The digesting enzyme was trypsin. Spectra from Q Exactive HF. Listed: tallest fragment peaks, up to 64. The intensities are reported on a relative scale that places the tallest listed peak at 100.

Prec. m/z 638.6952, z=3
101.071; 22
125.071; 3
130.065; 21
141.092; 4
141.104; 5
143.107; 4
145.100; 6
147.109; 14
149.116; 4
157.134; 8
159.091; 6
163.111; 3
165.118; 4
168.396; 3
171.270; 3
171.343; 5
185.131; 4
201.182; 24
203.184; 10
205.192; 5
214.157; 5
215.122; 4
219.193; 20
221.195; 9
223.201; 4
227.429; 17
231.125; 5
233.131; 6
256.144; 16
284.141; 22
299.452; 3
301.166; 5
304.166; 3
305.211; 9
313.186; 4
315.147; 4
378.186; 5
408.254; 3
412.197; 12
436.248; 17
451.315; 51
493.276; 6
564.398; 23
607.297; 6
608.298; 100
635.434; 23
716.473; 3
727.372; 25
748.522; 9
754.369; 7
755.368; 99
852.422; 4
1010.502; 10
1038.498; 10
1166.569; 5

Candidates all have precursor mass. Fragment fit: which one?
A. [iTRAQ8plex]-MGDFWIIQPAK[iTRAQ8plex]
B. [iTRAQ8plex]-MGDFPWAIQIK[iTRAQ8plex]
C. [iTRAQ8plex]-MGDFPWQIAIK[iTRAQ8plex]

The peptide is [iTRAQ8plex]-MGDFPWQIAIK[iTRAQ8plex] (C). b and y ion matches: 5 for A, 8 for B and 11 for C.

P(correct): 99%
Peak assignments: 101.07 immonium Q; 159.09 immonium W; 256.14 int(PW-CO); 284.14 int(PW); 305.21 cleaved tag; 313.19 int(QIA); 408.25 a(1); 412.20 int(PWQ); 436.25 b(1); 451.32 y(1); 493.28 b(2); 564.40 y(2); 608.30 b(3); 635.43 y(3); 727.37 a(4); 748.52 y(4); 755.37 b(4); 852.42 b(5); 1010.50 a(6); 1038.50 b(6); 1166.57 b(7)